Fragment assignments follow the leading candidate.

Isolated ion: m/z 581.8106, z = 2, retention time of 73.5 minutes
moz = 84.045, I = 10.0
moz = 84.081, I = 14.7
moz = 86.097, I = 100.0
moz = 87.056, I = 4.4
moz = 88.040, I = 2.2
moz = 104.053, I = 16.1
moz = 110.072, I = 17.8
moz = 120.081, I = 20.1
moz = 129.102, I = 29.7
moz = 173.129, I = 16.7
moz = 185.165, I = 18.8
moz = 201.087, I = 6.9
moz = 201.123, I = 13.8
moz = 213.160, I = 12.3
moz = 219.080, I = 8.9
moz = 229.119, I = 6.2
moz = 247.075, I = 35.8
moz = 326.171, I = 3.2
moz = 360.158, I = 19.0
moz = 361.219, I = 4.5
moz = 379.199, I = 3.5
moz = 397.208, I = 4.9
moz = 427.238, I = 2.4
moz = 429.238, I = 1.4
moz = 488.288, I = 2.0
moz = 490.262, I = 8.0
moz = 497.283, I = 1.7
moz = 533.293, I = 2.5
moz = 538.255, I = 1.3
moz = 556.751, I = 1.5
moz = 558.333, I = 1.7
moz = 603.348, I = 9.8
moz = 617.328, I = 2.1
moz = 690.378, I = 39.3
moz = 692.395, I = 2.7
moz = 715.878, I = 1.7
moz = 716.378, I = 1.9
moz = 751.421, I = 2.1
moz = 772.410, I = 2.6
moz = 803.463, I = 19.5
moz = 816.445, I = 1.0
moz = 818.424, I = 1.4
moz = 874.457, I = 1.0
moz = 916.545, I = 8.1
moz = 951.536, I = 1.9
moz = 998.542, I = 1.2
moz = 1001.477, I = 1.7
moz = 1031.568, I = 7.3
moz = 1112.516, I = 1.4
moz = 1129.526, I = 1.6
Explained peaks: 361.22: y3+ +VSR, 490.26: y4+ +E, 603.35: y5+ +L, 690.38: y6+ +S, 803.46: y7+ +L, 916.55: y8+ +L, 1031.57: y9+ +D, 247.08: b2+ +MD, 360.16: b3+ +L, 219.08: a2+, 173.13: int(LS-CO), 201.12: int(LS), 229.12: int(DL), 84.05: immonium E-H2O, 86.10: immonium L/I, 88.04: immonium D, 104.05: immonium M
Sequences that fit:
* MDLLSLEVSR 99%
Modifications: none; Monoisotopic mass: 1161.6064 Da; Precursor mass error: +0.2 ppm; Matched intensity: 65%; Cleavages seen: 7 of 9; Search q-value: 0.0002; Protein match: BEN domain-containing protein 3 (Bend3, Q6PAL0); Location: 214-223; Precursor neutral mass: 1161.607 Da

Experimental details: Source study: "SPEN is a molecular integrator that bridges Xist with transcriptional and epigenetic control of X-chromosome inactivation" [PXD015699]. Taxonomy: Mus musculus. The study asks how the Xist-binding protein SPEN mediates gene silencing during X-chromosome loss of activity in mouse embryos and embryonic stem cells. Proteomics after GFP-trap pull-down from nuclear extracts was used to identify protein partners of SPEN's SPOC domain. Sample conditions: material: nuclear extract; extract: GFP-trap immunoprecipitate. Protein digestion was performed with trypsin. The fragmentation method was HCD, and the measurements were made on Q Exactive HF-X.